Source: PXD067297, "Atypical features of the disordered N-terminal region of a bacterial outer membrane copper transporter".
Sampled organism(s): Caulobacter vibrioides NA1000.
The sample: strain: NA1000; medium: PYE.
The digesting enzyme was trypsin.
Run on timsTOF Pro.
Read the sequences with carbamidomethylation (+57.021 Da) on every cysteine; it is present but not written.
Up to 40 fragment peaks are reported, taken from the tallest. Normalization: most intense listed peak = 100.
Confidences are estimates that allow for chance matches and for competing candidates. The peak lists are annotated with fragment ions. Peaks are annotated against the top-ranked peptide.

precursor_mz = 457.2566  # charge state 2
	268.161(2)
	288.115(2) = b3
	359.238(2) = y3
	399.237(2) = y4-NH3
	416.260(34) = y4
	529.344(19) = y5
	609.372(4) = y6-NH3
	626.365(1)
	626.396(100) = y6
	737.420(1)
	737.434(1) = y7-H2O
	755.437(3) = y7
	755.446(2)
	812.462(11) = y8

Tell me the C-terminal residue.
It is arginine (R).

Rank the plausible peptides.
TGEPIGLAR
Match confidence: 99%

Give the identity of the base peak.
m/z: 626.396 | Ion: y6 | Description: the last 6 residues (PIGLAR), charge 1+

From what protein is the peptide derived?
RNA polymerase-binding transcription factor DksA (dksA, B8H0C0), residues 107 to 115.

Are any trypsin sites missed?
No, none.